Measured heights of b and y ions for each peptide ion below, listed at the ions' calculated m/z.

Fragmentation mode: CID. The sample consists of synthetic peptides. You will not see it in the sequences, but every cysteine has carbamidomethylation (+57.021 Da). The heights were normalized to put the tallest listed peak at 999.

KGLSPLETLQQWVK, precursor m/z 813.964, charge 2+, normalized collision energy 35
* 246.181 -> 40 = y2
* 299.208 -> 30 = b3
* 386.240 -> 150 = b4
* 413.737 -> 30 = b8 2+
* 432.261 -> 140 = y3
* 483.293 -> 30 = b5
* 534.308 -> 30 = b10 2+
* 560.319 -> 120 = y4
* 572.822 -> 30 = y9 2+
* 596.377 -> 110 = b6
* 598.338 -> 100 = b11 2+
* 621.348 -> 140 = y10 2+
* 664.864 -> 60 = y11 2+
* 688.378 -> 130 = y5
* 691.377 -> 270 = b12 2+
* 721.406 -> 30 = y12 2+
* 725.419 -> 200 = b7
* 740.912 -> 150 = b13 2+
* 749.917 -> 130 = y13 2+
* 801.462 -> 120 = y6
* 826.467 -> 80 = b8
* 902.509 -> 380 = y7
* 939.551 -> 190 = b9
* 1031.552 -> 250 = y8
* 1067.609 -> 210 = b10
* 1144.636 -> 100 = y9
* 1195.668 -> 480 = b11
* 1241.689 -> 999 = y10
* 1328.721 -> 240 = y11
* 1381.747 -> 220 = b12
* 1441.805 -> 60 = y12
* 1480.816 -> 240 = b13
* 1498.826 -> 200 = y13

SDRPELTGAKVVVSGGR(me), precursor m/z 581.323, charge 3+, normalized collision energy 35
* 189.135 -> 20 = y1
* 246.156 -> 10 = y2
* 294.677 -> 20 = y6 2+
* 303.178 -> 120 = y3
* 344.211 -> 30 = y7 2+
* 359.167 -> 120 = b3
* 390.210 -> 380 = y4
* 400.201 -> 20 = b7 2+
* 408.259 -> 100 = y8 2+
* 428.712 -> 20 = b8 2+
* 443.777 -> 60 = y9 2+
* 456.220 -> 40 = b4
* 464.230 -> 70 = b9 2+
* 472.288 -> 70 = y10 2+
* 489.278 -> 919 = y5
* 522.812 -> 70 = y11 2+
* 528.278 -> 250 = b10 2+
* 577.812 -> 10 = b11 2+
* 585.263 -> 40 = b5
* 588.346 -> 999 = y6
* 627.346 -> 490 = b12 2+
* 676.880 -> 130 = b13 2+
* 687.415 -> 809 = y7
* 692.401 -> 140 = y14 2+
* 698.347 -> 140 = b6
* 720.396 -> 100 = b14 2+
* 748.907 -> 30 = b15 2+
* 770.452 -> 30 = y15 2+
* 777.418 -> 60 = b16 2+
* 799.394 -> 140 = b7
* 815.510 -> 80 = y8
* 856.416 -> 120 = b8
* 927.453 -> 839 = b9
* 943.568 -> 20 = y10
* 1055.548 -> 250 = b10

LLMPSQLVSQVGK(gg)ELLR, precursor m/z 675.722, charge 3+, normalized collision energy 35
* 227.175 -> 169 = b2
* 288.203 -> 24 = y2
* 358.216 -> 72 = b3
* 386.737 -> 12 = y5 2+
* 401.287 -> 12 = y3
* 415.248 -> 24 = y6 2+
* 464.782 -> 24 = y7 2+
* 530.330 -> 24 = y4
* 572.328 -> 48 = y9 2+
* 621.862 -> 12 = y10 2+
* 772.468 -> 12 = y5
* 783.443 -> 12 = b7
* 785.949 -> 24 = y13 2+
* 812.940 -> 12 = b14 2+
* 829.489 -> 60 = y6
* 834.476 -> 999 = y14 2+
* 882.512 -> 24 = b8
* 926.024 -> 36 = b16 2+
* 928.557 -> 36 = y7
* 956.538 -> 72 = y16 2+
* 1143.648 -> 12 = y9

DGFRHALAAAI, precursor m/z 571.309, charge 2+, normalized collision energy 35
* 203.139 -> 20 = y2
* 342.664 -> 20 = b6 2+
* 345.213 -> 30 = y4
* 399.206 -> 70 = b7 2+
* 434.725 -> 370 = b8 2+
* 458.297 -> 509 = y5
* 470.243 -> 659 = b9 2+
* 505.762 -> 999 = b10 2+
* 513.796 -> 120 = y10 2+
* 613.284 -> 20 = b5
* 684.321 -> 40 = b6
* 797.405 -> 80 = b7
* 868.442 -> 50 = b8
* 939.480 -> 40 = b9
* 1010.517 -> 20 = b10

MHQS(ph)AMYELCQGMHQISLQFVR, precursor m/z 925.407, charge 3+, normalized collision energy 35
* 269.107 -> 70 = b2
* 397.165 -> 50 = b3
* 421.256 -> 30 = y3
* 549.314 -> 20 = y4
* 564.164 -> 50 = b4
* 635.201 -> 10 = b5
* 658.351 -> 20 = y11 2+
* 662.398 -> 30 = y5
* 666.235 -> 10 = b10 2+
* 722.380 -> 20 = y12 2+
* 730.264 -> 30 = b11 2+
* 749.430 -> 90 = y6
* 758.775 -> 10 = b12 2+
* 766.241 -> 50 = b6
* 802.395 -> 90 = y13 2+
* 824.295 -> 20 = b13 2+
* 858.937 -> 160 = y14 2+
* 862.515 -> 100 = y7
* 892.824 -> 999 = b14 2+
* 956.854 -> 10 = b15 2+
* 990.573 -> 80 = y8
* 1004.990 -> 190 = y16 2+
* 1013.396 -> 50 = b16 2+
* 1058.347 -> 30 = b8
* 1070.510 -> 150 = y17 2+
* 1106.029 -> 90 = y18 2+
* 1113.454 -> 20 = b18 2+
* 1127.632 -> 30 = y9
* 1171.431 -> 20 = b9
* 1177.483 -> 10 = b19 2+
* 1189.528 -> 90 = y19 2+
* 1251.017 -> 30 = b20 2+
* 1258.672 -> 10 = y10
* 1300.551 -> 10 = b21 2+
* 1315.694 -> 20 = y11
* 1322.087 -> 20 = y21 2+
* 1331.462 -> 10 = b10
* 1443.753 -> 20 = y12